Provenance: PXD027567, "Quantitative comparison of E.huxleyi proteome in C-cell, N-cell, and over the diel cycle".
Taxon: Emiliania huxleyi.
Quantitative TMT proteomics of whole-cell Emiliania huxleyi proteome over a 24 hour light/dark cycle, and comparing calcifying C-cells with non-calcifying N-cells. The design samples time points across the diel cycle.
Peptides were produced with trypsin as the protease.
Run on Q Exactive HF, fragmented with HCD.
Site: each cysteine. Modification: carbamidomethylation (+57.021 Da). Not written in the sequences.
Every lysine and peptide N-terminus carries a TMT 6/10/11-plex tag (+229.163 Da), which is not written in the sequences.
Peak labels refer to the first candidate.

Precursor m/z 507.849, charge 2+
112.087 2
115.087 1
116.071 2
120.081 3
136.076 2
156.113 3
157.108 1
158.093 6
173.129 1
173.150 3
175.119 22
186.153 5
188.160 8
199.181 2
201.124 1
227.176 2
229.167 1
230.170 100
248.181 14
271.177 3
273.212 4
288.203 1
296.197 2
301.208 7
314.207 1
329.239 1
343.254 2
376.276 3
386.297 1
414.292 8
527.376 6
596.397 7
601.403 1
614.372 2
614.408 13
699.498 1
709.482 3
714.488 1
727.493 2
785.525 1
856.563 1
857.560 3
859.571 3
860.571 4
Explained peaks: 175.119 = y_1; 288.203 = y_2; 601.403 = y_5; 714.488 = y_6; 301.208 = b_1; 414.292 = b_2; 527.376 = b_3; 614.408 = b_4; 727.493 = b_5; 157.108 = y_1-H2O; 158.093 = y_1-NH3; 271.177 = y_2-NH3; 596.397 = b_4-H2O; 709.482 = b_5-H2O; 273.212 = a_1; 386.297 = a_2; 699.498 = a_5; 296.197 = internal-LLS-H2O; 314.207 = internal-LLS; 112.087 = R-NH3 immonium; 230.170 = tag ion
What it could be: {"ALLSLLR": "95%", "ALISLLR": "5%"}
These differ only by I and L, which have the same mass.
Modifications: only the fixed ones
Formula: C44[13C]4H88N11[15N]O11
Explained intensity: 74%
Backbone bonds with an ion: 6 of 6
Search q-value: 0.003
Observed mass: 1013.683 Da
Order not fixed by the main ion series: none